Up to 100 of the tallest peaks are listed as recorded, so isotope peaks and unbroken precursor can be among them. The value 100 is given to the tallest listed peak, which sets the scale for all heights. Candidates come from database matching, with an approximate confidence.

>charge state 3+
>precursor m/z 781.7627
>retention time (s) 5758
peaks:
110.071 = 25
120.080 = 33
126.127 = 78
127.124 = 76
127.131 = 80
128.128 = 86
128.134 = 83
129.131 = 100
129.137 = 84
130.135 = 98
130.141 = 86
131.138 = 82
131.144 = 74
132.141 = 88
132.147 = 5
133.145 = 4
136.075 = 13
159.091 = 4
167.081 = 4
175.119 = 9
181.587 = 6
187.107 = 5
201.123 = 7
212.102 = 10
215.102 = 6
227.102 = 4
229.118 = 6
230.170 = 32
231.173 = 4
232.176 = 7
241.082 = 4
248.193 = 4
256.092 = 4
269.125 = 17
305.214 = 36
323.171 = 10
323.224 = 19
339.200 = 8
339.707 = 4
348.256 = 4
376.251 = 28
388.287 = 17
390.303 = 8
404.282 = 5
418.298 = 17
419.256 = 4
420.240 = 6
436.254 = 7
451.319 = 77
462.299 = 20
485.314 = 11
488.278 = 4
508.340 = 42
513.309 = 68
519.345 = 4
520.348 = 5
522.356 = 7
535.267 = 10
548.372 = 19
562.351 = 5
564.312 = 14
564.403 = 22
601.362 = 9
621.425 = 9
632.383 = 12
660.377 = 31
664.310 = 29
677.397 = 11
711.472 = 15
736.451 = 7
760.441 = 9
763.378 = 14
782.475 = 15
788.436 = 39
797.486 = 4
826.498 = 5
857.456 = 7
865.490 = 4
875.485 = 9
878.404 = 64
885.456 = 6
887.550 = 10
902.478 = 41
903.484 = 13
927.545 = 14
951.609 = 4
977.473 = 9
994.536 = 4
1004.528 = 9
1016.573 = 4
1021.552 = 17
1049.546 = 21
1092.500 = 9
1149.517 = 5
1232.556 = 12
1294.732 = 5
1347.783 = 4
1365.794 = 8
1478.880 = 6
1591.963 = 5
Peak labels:
- 451.319: y1
- 564.403: y2
- 711.472: y3
- 826.498: y4
- 927.545: y5
- 1294.732: y9
- 376.251: b1
- 513.309: b2
- 660.377: b3
- 788.436: b4
- 902.478: b5
- 1049.546: b6
- 885.456: b5-NH3
- 348.256: a1
- 485.314: a2
- 632.383: a3
- 760.441: a4
- 1021.552: a6
- 269.125: int PNG
- 110.071: imm. H
- 120.080: imm. F
- 305.214: cleaved tag
- 126.127: tag reporter
- 127.124: tag reporter
- 127.131: tag reporter
- 128.128: tag reporter
- 128.134: tag reporter
- 129.131: tag reporter
- 129.137: tag reporter
- 130.135: tag reporter
- 130.141: tag reporter
- 131.138: tag reporter
- 131.144: tag reporter
- 132.141: tag reporter
- 132.147: tag reporter
- 133.145: tag reporter
- 903.484: b5 isotope
Top hit: [TMTpro]-AHFQNFPNGVTDFIK[TMTpro]
Reliability: near certain
Modified residues: a TMTpro tag on the N-terminus and a TMTpro tag on K15
Elemental formula: C97[13C]14H165N23[15N]4O28
Calculated mass: 2342.2668 Da
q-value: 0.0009
Measured neutral mass: 2342.266 Da
Residues the ladder does not order: P7-V10

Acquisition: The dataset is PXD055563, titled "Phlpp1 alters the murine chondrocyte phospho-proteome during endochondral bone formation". The sample material stems from Mus musculus. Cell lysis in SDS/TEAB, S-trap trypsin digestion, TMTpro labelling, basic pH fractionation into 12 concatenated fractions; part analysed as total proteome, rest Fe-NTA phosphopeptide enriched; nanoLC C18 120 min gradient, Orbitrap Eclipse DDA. Experimental condition: material: chondrocytes; extract: total protein (unenriched); fraction: 01. Enzyme used for proteolysis: trypsin.